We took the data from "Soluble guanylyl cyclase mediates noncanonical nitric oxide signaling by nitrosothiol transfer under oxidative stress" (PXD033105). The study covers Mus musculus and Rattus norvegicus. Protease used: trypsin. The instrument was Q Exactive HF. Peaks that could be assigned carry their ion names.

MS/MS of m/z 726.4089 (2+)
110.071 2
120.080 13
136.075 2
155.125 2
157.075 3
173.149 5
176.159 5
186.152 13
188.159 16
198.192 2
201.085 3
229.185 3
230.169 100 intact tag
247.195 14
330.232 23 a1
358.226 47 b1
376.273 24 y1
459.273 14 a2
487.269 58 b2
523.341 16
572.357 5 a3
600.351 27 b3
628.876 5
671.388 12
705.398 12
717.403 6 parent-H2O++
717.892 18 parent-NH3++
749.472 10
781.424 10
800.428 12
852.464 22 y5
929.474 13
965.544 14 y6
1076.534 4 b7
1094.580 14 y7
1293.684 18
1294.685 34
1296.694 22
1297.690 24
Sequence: (tmt)-QELESLM(ox)K(tmt)
How sure: 0.95
Mods: a TMT 6/10/11-plex tag on the N-terminus, oxidation on M7 and a TMT 6/10/11-plex tag on K8 | Formula: C57[13C]8H112N12[15N]2O20S | Calculated monoisotopic mass: 1450.8107 Da | Precursor error: -5.1 ppm | Cleavages seen: 4 of 7 | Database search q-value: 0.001 | Measured neutral mass: 1450.803 Da | Residues whose order the peaks leave open: E4-M7